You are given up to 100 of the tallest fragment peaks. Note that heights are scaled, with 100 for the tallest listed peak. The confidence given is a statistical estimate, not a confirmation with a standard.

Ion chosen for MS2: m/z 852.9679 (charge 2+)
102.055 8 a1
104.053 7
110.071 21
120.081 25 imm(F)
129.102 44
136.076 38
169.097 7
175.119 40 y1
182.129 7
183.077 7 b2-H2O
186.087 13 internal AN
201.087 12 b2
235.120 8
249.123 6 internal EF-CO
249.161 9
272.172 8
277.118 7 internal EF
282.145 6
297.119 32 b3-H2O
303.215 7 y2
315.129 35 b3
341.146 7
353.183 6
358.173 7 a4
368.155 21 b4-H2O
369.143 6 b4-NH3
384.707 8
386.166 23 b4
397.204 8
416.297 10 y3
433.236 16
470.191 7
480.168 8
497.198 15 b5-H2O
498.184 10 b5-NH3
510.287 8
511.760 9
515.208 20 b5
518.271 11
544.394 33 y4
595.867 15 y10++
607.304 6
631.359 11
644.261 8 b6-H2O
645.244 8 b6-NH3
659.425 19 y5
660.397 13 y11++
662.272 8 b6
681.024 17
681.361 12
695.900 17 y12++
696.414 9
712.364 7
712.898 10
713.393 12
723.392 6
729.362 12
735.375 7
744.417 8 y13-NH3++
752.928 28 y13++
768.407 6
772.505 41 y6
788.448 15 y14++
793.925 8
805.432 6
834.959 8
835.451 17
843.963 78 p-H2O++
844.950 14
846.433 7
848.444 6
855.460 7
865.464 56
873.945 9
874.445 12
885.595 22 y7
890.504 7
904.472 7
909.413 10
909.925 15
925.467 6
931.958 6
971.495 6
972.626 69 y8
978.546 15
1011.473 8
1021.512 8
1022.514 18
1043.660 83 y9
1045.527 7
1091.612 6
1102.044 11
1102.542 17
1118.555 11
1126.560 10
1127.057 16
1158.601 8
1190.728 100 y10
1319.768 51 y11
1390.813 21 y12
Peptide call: EANAEFASILDKLKR, probability 99%
PTMs: none
Error: +0.4 ppm
Intensity explained: 57%
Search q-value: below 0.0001
From protein: 3-deoxy-D-manno-octulosonic acid transferase (Amuc_0474, B2UNU2)
Species: Akkermansia muciniphila
Observed mass: 1703.921 Da
Order taken from the database: none

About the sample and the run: organism=Akkermansia muciniphila ATCC BAA-835. Sample details: strain: MucT (ATCC BAA-835); material: cells; medium: basal medium; treatment: vehicle control; time: 21 h. The protein sample was treated with trypsin for digestion. Acquisition: HCD on Orbitrap Exploris 480.